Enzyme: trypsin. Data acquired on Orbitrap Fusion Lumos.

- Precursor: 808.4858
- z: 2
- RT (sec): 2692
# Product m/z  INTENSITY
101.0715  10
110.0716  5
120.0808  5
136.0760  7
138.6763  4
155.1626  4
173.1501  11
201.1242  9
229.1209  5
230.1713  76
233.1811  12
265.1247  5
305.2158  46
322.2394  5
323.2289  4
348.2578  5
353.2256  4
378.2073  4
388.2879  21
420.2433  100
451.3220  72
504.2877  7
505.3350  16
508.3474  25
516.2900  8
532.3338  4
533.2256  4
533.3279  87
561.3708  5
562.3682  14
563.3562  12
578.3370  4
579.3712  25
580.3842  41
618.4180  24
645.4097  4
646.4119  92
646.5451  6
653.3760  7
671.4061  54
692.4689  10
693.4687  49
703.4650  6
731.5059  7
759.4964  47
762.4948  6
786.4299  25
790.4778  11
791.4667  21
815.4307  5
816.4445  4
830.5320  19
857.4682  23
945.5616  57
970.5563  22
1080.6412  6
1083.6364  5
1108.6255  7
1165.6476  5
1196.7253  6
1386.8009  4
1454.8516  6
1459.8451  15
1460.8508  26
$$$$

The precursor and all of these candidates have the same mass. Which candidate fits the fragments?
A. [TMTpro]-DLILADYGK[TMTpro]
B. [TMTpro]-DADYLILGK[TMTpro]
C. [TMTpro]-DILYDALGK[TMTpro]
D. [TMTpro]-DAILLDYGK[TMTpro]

Option A.

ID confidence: 99%
Annotated peaks:
  136.0760 imm(Y)
  305.2158 tag ion
  420.2433 b1
  451.3220 y1
  505.3350 a2
  508.3474 y2
  533.3279 b2
  618.4180 a3
  646.4119 b3
  671.4061 y3
  731.5059 a4
  759.4964 b4
  786.4299 y4
  830.5320 b5
  857.4682 y5
  945.5616 b6
  970.5563 y6
  1083.6364 y7
  1108.6255 b7
  1165.6476 b8
  1196.7253 y8